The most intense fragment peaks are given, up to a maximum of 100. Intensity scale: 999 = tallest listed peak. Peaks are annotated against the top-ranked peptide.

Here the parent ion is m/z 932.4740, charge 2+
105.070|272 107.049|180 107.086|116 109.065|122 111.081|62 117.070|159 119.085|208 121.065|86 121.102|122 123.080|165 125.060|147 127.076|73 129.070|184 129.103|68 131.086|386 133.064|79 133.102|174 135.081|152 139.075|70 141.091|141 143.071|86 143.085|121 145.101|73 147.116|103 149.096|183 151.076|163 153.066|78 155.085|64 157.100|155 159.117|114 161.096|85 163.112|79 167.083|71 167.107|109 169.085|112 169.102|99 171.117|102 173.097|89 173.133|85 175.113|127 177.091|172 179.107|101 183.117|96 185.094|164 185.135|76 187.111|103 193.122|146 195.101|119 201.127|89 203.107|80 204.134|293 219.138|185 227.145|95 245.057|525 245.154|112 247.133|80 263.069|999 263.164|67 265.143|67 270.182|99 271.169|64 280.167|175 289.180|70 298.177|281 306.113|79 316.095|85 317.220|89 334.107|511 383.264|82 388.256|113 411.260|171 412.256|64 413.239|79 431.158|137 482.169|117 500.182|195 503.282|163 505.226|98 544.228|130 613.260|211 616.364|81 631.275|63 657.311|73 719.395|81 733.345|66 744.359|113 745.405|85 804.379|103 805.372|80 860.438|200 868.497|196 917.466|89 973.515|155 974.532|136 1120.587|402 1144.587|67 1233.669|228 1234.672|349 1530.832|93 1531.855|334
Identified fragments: 204.134: y2 +GK | 317.220: y3 +I | 388.256: y4 +A | 503.282: y5 +D | 616.364: y6 +I | 745.405: y7 +E | 860.438: y8 +D | 973.515: y9 +I | 1120.587: y10 +F | 1233.669: y11 +I | 1530.832: y14 +PSI | 263.069: b2 +(fo)-SM(ox) | 334.107: b3 +A | 431.158: b4 +P | 631.275: b6 +SI | 744.359: b7 +I | 129.103: y1-H2O | 187.111: y2-NH3 | 245.057: b2-H2O | 316.095: b3-H2O | 500.182: b5-H2O | 613.260: b6-H2O | 306.113: a3 | 280.167: PSI-H2O internal | 298.177: PSI internal | 411.260: PSII internal | 413.239: IDAI internal | 505.226: FIDE internal
Interpretation: (fo)-SM(ox)APSIIFIDEIDAIGK (fairly high)
Modifications: formylation on the N-terminus and oxidation on M2
Formula: C83H134N18O28S
Theoretical neutral mass: 1862.9336 Da
Share of listed intensity explained: 40%
Bonds covered: 13 of 16
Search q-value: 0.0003
Species: Saccharomyces cerevisiae
Observed mass: 1862.933 Da
Order not fixed by the main ion series: S1-M2, S5-I6, G16-K17

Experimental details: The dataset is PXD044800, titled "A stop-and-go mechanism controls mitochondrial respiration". The sample material stems from Saccharomyces cerevisiae. Conditions of this sample: material: mitochondria. The digestion used trypsin. The spectra were recorded on Orbitrap Exploris 480.